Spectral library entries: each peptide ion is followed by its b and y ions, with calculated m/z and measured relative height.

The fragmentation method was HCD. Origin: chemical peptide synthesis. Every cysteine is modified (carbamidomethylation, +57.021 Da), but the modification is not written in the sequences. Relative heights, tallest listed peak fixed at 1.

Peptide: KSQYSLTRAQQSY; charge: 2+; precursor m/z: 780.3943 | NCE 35
-----
182.081, 0.24 y1;
216.134, 0.21 b2;
269.113, 0.20 y2;
344.193, 0.14 b3;
397.172, 0.06 y3;
482.764, 0.02 b8²⁺;
507.256, 0.07 b4;
518.283, 0.02 b9²⁺;
525.230, 0.02 y4;
582.312, 0.15 b10²⁺;
594.288, 0.05 b5;
646.341, 0.19 b11²⁺;
689.857, 0.13 b12²⁺;
707.372, 0.06 b6;
752.369, 0.19 y6;
808.420, 0.03 b7;
853.416, 0.37 y7;
964.521, 0.07 b8;
966.500, 0.33 y8;
1053.532, 1.00 y9;
1163.617, 0.15 b10;
1216.596, 0.65 y10;
1291.675, 0.02 b11;
1344.654, 0.19 y11;
1431.686, 0.19 y12
-----

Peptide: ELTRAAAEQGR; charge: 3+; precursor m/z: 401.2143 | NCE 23
-----
175.119, 0.04 y1;
180.603, 0.03 y3²⁺;
232.140, 0.27 y2;
243.134, 0.03 b2;
245.124, 0.05 y4²⁺;
280.643, 0.13 y5²⁺;
316.162, 0.01 y6²⁺;
360.199, 0.73 y3;
429.731, 0.14 y8²⁺;
480.254, 0.93 y9²⁺;
489.242, 0.72 y4;
536.797, 0.13 y10²⁺;
560.279, 1.00 y5;
631.316, 0.09 y6;
642.357, 0.02 b6;
702.353, 0.02 y7;
713.394, 0.02 b7;
842.437, 0.01 b8
-----

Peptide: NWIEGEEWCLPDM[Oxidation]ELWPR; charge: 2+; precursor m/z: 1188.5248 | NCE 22
-----
175.119, 0.01 y1;
272.172, 0.68 y2;
301.130, 0.16 b2;
414.214, 0.17 b3;
458.251, 0.19 y3;
543.256, 0.12 b4;
571.335, 0.03 y4;
600.278, 0.03 b5;
700.378, 0.02 y5;
729.320, 0.09 b6;
847.413, 0.06 y6;
858.363, 0.16 b7;
981.922, 0.11 y15²⁺;
1038.464, 0.20 y16²⁺;
1044.442, 0.14 b8;
1059.493, 1.00 y8;
1131.503, 0.05 y17²⁺;
1172.577, 0.26 y9;
1204.473, 0.15 b9;
1317.557, 0.36 b10;
1332.608, 0.33 y10;
1518.687, 0.24 y11;
1647.729, 0.14 y12;
1776.772, 0.02 y13;
1833.793, 0.16 y14;
1918.799, 0.06 b15;
1962.836, 0.12 y15
-----